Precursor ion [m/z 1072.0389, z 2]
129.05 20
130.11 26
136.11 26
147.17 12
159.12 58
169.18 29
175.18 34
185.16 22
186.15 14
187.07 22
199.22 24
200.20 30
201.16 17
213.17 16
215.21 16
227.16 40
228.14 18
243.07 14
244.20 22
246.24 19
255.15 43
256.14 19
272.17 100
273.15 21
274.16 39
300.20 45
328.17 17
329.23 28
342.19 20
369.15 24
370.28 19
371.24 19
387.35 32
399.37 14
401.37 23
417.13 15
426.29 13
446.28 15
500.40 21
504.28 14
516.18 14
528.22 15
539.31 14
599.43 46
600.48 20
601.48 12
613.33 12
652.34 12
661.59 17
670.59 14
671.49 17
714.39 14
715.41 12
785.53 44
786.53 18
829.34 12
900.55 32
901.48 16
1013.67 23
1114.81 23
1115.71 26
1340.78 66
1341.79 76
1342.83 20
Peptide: WLSWDDPETLDADVVILR
Certainty: almost certain
Modified residues: none
Molecular formula: C98H147N23O31
Calculated monoisotopic mass: 2142.0633 Da
Error: -0.0 ppm
Cleavages seen: 12 of 17
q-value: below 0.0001
Observed mass: 2142.063 Da
Assignments:
ion	m/z
y(1)	175.18
y(3)	401.37
y(4)	500.40
y(5)	599.43
y(6)	714.39
y(7)	785.53
y(8)	900.55
y(9)	1013.67
y(10)	1114.81
y(12)	1340.78
b(2)	300.20
b(3)	387.35
b(3)-H2O	369.15
a(2)	272.17
y(5) isotope	600.48
y(7) isotope	786.53
y(8) isotope	901.48

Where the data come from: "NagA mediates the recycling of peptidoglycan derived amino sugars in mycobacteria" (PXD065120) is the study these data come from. The sample was prepared from Mycolicibacterium smegmatis. Sample conditions: material: whole cells; medium: Middlebrook 7H9; time: mid-exponential phase (OD600 0.8); genotype: wild type. Digest: trypsin. Instrument used: Orbitrap Fusion. Fragment m/z values are accurate only to about 0.5.